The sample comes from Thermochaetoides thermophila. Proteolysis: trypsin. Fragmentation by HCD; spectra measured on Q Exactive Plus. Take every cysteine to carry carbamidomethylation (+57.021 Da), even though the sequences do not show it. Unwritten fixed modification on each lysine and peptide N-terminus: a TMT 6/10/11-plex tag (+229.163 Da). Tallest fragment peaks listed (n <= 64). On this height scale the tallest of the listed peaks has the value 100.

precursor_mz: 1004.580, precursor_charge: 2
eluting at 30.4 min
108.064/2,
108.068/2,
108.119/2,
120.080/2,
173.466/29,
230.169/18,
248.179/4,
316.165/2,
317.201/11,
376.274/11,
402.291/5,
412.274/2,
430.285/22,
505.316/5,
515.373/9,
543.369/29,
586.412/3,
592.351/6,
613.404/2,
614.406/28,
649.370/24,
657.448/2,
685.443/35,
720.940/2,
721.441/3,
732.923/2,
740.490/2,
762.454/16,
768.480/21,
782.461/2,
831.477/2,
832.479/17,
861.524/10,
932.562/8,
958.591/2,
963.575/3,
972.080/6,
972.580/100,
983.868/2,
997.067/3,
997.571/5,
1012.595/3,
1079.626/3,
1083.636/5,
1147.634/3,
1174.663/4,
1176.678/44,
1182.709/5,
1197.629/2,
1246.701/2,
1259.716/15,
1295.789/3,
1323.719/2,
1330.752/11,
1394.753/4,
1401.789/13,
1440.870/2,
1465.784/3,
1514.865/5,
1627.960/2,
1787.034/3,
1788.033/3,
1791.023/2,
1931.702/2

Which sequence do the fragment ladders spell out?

The neutral mass is 2007.145 Da for the 2+ precursor at m/z 1004.580.

y series (read from the C-terminus; start 19.018, water plus a proton):
y1 376.274: +357.256 = K(+229.16)
y2 505.316: +129.042 = E
y3 592.351: +87.035 = S
y4 649.370: +57.019 = G
y5 762.454: +113.084 = L/I
y6 861.524: +99.070 = V
y7 932.562: +71.038 = A
y8 1079.626: +147.064 = F
y9 1176.678: +97.052 = P
y10 1323.719: +147.041 = M(+15.99)
y11 1394.753: +71.034 = A
y12 1465.784: +71.031 = A
From the last y ion to the whole peptide (MH+): 542.37 = residues left unassigned

b series (read from the N-terminus; start 1.007, a proton):
b1 317.201: +316.194 = S with the terminal +229.16
b2 430.285: +113.084 = L/I
b3 543.369: +113.084 = L/I
b4 614.406: +71.037 = A
b5 685.443: +71.037 = A
b6 832.479: +147.036 = M(+15.99)
b? 1147.634: +315.155 = residues left unassigned
b? 1246.701: +99.067 = V

Matched to SLIAAM[+15.9949]PFAVIGSEK, 2007.148 Da calc. Telling L from I takes more than these masses.

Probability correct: 99%
Matched peaks: precursor-64^2 (972.58), y9 (1176.68), b5 (685.44), b3 (543.37), b4 (614.41), y4 (649.37), b2 (430.29), b6-64 (768.48), tag ion (230.17), b6 (832.48), y5 (762.45), y10-64 (1259.72), y12-64 (1401.79), b1 (317.20), y1 (376.27), y11-64 (1330.75), y6 (861.52), a3 (515.37), y7 (932.56), y3 (592.35), y2 (505.32), b10-64 (1182.71), y13-64 (1514.87), a2 (402.29), b9-64 (1083.64), y11 (1394.75), y8 (1079.63), b9 (1147.63), b11-64 (1295.79), b8-64 (1012.60), a4 (586.41), y12 (1465.78), a5 (657.45), PFA internal (316.17), b2-18 (412.27), b10 (1246.70), y10 (1323.72), immonium F (120.08), y14-64 (1627.96)